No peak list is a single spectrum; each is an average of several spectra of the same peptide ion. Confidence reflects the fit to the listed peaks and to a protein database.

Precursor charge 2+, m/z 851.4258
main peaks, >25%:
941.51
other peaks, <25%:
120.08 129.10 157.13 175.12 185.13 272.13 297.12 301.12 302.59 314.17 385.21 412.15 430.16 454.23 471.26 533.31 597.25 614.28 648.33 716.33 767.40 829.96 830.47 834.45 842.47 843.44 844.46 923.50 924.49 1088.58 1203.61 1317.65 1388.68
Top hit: LAEANDFPPVDETKR
Conf.: 99%
Other candidates: none in contention
Mods: none
Molecular formula: C74H116N20O26
Calculated mass: 1700.8370 Da
Backbone bonds with an ion: 10 of 14
Organism: Escherichia coli
Marked peaks: 941.51 y8, 1088.58 y9, 314.17 b3, 185.13 b2, 844.46 y7, 1317.65 y11, 471.26 y8²⁺, 175.12 y1, 157.13 a2, 1203.61 y10, 533.31 y4, 614.28 b6, 1388.68 y12, 430.16 internal EAND, 648.33 y5, 385.21 b4, 597.25 b6-NH3, 301.12 internal AND, 272.13 internal AEA, 924.49 y8-NH3, 120.08 imm(F), 923.50 y8-H2O

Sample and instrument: organism=Escherichia coli. Fragmentation type: HCD.